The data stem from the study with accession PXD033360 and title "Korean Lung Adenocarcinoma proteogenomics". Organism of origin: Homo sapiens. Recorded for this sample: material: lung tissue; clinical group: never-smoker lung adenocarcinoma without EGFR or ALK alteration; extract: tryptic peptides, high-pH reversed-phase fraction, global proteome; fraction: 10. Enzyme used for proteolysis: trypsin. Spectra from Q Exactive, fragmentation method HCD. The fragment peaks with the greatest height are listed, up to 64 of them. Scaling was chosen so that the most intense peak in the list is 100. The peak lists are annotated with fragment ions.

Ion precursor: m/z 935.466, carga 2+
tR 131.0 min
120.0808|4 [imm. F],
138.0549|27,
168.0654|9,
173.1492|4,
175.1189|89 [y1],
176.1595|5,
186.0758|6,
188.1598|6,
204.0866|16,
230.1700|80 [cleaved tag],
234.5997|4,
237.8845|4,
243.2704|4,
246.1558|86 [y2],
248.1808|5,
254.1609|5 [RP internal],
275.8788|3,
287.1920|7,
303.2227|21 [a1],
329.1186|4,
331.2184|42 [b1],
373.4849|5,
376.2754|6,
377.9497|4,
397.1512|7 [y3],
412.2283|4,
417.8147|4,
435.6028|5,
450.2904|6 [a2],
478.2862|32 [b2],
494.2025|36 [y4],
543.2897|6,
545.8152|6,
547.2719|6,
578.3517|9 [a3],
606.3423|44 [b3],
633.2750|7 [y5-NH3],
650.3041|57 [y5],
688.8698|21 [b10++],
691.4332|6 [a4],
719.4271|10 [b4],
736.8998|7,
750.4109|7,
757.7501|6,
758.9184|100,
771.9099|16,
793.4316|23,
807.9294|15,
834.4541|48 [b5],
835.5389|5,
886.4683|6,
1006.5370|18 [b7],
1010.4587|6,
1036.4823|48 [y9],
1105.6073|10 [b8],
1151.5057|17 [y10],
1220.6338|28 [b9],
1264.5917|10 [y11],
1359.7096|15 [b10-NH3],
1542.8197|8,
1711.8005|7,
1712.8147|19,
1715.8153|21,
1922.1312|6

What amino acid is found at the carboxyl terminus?
Arginine, R.

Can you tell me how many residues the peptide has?
Length: 14 residues.

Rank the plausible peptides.
[+229.1629]-TFQLDTAVDRPC[+47.9847]AR (0.90)

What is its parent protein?
Laminin subunit alpha-5 (LAMA5, O15230), residues 2918 to 2931.